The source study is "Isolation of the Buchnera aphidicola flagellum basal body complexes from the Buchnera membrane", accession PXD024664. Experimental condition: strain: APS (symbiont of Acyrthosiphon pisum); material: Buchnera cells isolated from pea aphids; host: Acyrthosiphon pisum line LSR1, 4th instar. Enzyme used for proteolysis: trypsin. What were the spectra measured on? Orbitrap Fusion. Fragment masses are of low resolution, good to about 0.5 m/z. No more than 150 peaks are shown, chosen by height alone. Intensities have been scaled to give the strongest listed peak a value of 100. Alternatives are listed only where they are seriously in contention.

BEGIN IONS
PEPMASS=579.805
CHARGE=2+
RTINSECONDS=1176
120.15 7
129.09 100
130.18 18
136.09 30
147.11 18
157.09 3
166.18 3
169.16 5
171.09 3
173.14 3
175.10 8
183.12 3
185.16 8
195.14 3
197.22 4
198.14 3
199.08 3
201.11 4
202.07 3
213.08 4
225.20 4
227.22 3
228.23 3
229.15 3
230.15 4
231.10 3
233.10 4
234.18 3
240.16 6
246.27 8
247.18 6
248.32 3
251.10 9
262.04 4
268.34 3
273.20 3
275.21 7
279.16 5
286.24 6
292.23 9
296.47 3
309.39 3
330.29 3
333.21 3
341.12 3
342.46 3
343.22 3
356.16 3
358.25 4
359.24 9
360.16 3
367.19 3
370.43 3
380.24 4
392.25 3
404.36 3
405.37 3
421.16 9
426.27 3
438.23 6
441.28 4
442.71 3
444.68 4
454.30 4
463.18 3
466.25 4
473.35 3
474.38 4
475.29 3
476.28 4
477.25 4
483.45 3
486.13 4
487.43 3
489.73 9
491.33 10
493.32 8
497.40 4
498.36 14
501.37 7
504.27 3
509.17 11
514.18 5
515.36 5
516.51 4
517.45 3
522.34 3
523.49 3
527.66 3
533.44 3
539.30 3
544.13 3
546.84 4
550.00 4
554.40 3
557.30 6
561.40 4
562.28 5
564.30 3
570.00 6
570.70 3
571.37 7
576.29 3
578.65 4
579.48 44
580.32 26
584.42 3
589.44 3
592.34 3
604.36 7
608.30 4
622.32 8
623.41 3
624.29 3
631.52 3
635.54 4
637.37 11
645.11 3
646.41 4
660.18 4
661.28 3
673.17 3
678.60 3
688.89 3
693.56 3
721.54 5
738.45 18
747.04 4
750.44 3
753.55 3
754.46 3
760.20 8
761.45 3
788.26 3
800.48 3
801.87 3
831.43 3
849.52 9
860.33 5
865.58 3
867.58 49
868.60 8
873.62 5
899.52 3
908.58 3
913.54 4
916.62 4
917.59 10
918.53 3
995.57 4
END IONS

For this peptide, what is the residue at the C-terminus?
Lysine (K)

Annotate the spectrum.
- y1+, 147.11
- y2+, 246.27
- y3+, 359.24
- y5+, 637.37
- y6+, 738.45
- y7+, 867.58
- y8++, 498.36
- b2+, 292.23
- b3+, 421.16
- b4+, 522.34
- b7+, 913.54
- y1-H2O+, 129.09
- y7-H2O+, 849.52
- b2-NH3+, 275.21
- b4-H2O+, 504.27
- y3+ 13C, 360.16
- y7+ 13C, 868.60

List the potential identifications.
  YKETYDLVK [confident, 99%]

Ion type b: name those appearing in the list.
b2, b3, b4 and b7.

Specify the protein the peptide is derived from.
Pyruvate dehydrogenase E1 component (aceE, P57301), residues 342 to 350.

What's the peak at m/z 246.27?
The ion y2+ gives the peak at m/z 246.27; it corresponds to the last 2 residues (VK), charge 1+.

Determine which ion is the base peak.
Assignment for m/z 129.09: y1-H2O+, i.e. the last residue (K), charge 1+ after loss of water.